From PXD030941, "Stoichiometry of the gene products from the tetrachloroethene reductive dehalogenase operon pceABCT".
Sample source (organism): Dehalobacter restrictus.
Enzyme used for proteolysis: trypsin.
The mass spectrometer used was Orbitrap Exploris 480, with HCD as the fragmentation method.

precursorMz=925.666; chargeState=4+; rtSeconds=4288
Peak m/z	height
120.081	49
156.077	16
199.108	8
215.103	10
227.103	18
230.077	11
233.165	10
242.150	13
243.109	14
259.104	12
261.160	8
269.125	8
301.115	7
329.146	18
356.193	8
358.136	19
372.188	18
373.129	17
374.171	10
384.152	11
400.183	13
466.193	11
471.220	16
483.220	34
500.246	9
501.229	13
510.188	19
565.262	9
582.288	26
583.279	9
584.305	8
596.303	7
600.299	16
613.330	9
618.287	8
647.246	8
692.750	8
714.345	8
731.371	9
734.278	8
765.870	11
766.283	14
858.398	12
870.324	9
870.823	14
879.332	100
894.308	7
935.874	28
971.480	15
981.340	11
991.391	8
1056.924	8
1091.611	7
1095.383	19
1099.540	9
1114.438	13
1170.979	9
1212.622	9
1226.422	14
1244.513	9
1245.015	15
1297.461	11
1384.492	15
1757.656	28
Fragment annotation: 120.081 imm(F); 156.077 y1+; 199.108 internal PE-CO; 215.103 b2+; 227.103 internal PE; 230.077 internal DN; 233.165 internal LF-CO; 242.150 internal IQ; 243.109 internal NQ; 259.104 internal SGN; 261.160 internal LF; 301.115 internal DNA; 329.146 b3+; 356.193 internal NIQ; 358.136 internal DNQ; 372.188 a4+; 373.129 y3+; 374.171 internal PEF; 400.183 b4+; 471.220 internal LDNQ; 483.220 b5-H2O+; 501.229 b5+; 510.188 y4+; 582.288 b6-H2O+; 600.299 b6+; 647.246 y5+; 692.750 y12++; 734.278 y6+; 766.283 y13++; 858.398 b9+; 870.324 y15-H2O++; 870.823 y15-NH3++; 879.332 y15++; 894.308 y7+; 935.874 y16++; 971.480 b10+; 981.340 y8+; 991.391 y17-NH3++; 1056.924 y18++; 1095.383 y9+; 1099.540 b11+; 1114.438 y19++; 1170.979 y20++; 1212.622 b12+; 1226.422 y10+; 1244.513 y21++; 1245.015 y21++ isotope; 1297.461 y11+; 1384.492 y12+; 1757.656 y15+
Possible peptides:
1) VDNATVSGNIQLFLDNQLPEFSAMNSC(cam)SHHGC(cam)H | 99%
PTMs: carbamidomethylation on C27 and carbamidomethylation on C32; Bond coverage: 26 of 32; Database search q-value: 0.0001; Protein: Diguanylate cyclase (GQ588_12120, A0A857DJ63); Protein positions: 89-121; Organism: Dehalobacter restrictus; Residues the ladder does not order: V1-D2, S7-N9, N16-Q17, P19-E20, G31-C32